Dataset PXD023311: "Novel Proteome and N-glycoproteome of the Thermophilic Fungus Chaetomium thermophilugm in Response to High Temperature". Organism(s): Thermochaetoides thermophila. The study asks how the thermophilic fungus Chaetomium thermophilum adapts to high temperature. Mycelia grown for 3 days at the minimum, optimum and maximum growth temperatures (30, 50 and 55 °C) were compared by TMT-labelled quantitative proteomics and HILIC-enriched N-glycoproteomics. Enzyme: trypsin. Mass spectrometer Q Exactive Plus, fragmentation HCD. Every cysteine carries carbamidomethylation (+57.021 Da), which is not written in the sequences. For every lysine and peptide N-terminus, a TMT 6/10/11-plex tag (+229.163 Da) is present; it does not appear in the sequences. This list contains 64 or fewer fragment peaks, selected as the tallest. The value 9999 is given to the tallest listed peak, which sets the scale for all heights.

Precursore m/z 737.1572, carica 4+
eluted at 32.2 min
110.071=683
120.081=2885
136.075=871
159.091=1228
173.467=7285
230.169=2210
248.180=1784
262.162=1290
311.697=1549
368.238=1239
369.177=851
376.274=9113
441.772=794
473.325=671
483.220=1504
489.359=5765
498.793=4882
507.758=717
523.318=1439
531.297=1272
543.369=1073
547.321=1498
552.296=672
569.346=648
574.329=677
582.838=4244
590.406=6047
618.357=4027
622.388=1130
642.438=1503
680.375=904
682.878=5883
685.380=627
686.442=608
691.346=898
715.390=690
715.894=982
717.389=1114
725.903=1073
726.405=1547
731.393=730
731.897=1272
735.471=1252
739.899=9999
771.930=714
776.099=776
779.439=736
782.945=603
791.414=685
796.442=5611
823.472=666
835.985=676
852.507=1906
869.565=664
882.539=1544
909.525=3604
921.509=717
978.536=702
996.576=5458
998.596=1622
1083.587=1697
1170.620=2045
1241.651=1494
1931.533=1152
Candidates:
  VGHVLFNPAAENILASSSGDFTLK (0.99)
Share of listed intensity explained: 75%; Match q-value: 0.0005; Protein: Coronin (CTHT_0070970, G0SFI7); Taxon: Chaetomium thermophilum; Stretches of unproven order: V1-H3, D20-F21
Peak assignments:
110.071=683 "immonium H"
120.081=2885 "immonium F"
136.075=871 "?"
159.091=1228 "?"
173.467=7285 "?"
230.169=2210 "intact tag"
248.180=1784 "?"
262.162=1290 "b_3++"
311.697=1549 "b_4++"
368.238=1239 "b_5++"
369.177=851 "internal PAAE"
376.274=9113 "y_1"
441.772=794 "b_6++"
473.325=671 "?"
483.220=1504 "internal PAAEN"
489.359=5765 "y_2"
498.793=4882 "b_7++"
507.758=717 "?"
523.318=1439 "b_3"
531.297=1272 "?"
543.369=1073 "?"
547.321=1498 "b_8++"
552.296=672 "?"
569.346=648 "?"
574.329=677 "b_9-NH3++"
582.838=4244 "b_9++"
590.406=6047 "y_3"
618.357=4027 "b_10++"
622.388=1130 "b_4"
642.438=1503 "?"
680.375=904 "?"
682.878=5883 "b_11++"
685.380=627 "?"
686.442=608 "?"
691.346=898 "?"
715.390=690 "?"
715.894=982 "?"
717.389=1114 "?"
725.903=1073 "y_12-NH3++"
726.405=1547 "y_12-NH3++ M+1"
731.393=730 "b_12-NH3++"
731.897=1272 "b_12-NH3++ M+1"
735.471=1252 "b_5"
739.899=9999 "b_12++"
771.930=714 "?"
776.099=776 "?"
779.439=736 "?"
782.945=603 "?"
791.414=685 "?"
796.442=5611 "b_13++"
823.472=666 "?"
835.985=676 "?"
852.507=1906 "y_5"
869.565=664 "?"
882.539=1544 "b_6"
909.525=3604 "y_6"
921.509=717 "?"
978.536=702 "y_7-H2O"
996.576=5458 "b_7"
998.596=1622 "?"
1083.587=1697 "y_8"
1170.620=2045 "y_9"
1241.651=1494 "y_10"
1931.533=1152 "?"